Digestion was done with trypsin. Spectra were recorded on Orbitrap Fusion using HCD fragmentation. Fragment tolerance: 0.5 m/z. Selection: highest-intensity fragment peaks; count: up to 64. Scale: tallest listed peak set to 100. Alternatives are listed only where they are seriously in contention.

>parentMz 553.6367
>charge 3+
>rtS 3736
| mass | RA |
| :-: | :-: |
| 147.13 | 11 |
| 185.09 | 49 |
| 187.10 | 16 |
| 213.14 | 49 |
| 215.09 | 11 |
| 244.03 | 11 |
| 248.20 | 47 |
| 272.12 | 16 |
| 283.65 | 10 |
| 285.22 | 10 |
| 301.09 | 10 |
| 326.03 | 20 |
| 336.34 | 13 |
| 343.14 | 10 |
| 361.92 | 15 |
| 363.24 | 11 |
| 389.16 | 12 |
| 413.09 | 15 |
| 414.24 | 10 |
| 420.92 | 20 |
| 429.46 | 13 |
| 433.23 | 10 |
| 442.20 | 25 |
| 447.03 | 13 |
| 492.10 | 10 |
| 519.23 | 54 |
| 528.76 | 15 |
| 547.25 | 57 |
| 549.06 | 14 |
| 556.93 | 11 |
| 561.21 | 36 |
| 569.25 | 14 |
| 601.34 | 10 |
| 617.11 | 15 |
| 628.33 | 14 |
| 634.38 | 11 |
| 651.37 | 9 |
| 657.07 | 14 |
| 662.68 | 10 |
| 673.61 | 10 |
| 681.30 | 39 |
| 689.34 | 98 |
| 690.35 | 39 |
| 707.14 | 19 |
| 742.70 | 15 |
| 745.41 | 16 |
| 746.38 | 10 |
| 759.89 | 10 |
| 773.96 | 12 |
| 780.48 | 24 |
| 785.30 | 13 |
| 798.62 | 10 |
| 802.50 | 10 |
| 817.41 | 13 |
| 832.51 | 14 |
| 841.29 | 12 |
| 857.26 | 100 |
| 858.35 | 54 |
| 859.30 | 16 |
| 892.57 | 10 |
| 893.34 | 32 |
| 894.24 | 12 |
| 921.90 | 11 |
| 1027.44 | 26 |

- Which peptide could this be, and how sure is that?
  KLTVDANDIGLGVDTK
Certainty: 99%

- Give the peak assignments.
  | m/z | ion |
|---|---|
| 147.13 | y1+ |
| 248.20 | y2+ |
| 343.14 | b3+ |
| 363.24 | y3+ |
| 429.46 | b8++ |
| 442.20 | b4+ |
| 519.23 | y5+ |
| 628.33 | b6+ |
| 689.34 | y7+ |
| 690.35 | y7+ M+1 |
| 802.50 | y8+ |
| 857.26 | b8+ |
| 858.35 | b8+ M+1 |
| 1027.44 | b10+ |

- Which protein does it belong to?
  Copper amine oxidase domain protein (HMPREF0389_01546, D6GTV7), residues 126 to 141.

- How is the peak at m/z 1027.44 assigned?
  The ion at m/z 1027.44 is b10+, corresponding to the first 10 residues (KLTVDANDIG), charge 1+.